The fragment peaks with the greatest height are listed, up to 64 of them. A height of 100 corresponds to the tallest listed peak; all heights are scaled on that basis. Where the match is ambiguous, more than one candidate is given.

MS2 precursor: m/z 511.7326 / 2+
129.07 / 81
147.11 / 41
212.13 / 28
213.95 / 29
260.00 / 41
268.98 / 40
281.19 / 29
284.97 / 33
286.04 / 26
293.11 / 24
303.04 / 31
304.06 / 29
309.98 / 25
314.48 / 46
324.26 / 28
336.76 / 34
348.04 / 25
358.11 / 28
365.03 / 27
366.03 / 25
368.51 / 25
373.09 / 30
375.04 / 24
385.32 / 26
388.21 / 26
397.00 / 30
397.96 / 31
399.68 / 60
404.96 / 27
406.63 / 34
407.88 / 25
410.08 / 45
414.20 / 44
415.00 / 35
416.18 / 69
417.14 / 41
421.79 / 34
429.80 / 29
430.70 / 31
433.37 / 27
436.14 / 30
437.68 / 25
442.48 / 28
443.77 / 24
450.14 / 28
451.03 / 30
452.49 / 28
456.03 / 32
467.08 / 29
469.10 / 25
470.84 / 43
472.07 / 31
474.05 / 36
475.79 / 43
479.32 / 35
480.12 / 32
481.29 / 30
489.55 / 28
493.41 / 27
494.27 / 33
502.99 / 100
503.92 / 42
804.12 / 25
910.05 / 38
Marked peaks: 303.04 [y2 +QR], 416.18 [y3 +L], 309.98 [y5²⁺ +DS], 404.96 [b3 +QEM(ox)], 388.21 [b3-NH3], 502.99 [precursor-H2O²⁺]
Top hit: QEM(ox)DSLQR
Confidence: good
Formula: C39H67N13O17S; Theoretical neutral mass: 1021.4499 Da; Intensity explained: 13%; Bonds covered: 3 of 7; Protein match: Golgin subfamily A member 3 (GOLGA3, Q08378); Protein positions: 1437-1444; Organism: Homo sapiens; Order not shown by the fragments: Q1-M3, D4-S5, Q7-R8

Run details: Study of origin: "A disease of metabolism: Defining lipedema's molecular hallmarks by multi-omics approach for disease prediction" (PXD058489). Sample origin: Homo sapiens. Experimental condition: run type: fraction series; material: subcutaneous adipose tissue; fraction: gel slice 1. Proteins were cut into peptides with trypsin. Instrument | Orbitrap Fusion Lumos. Fragment m/z values are accurate only to about 0.5.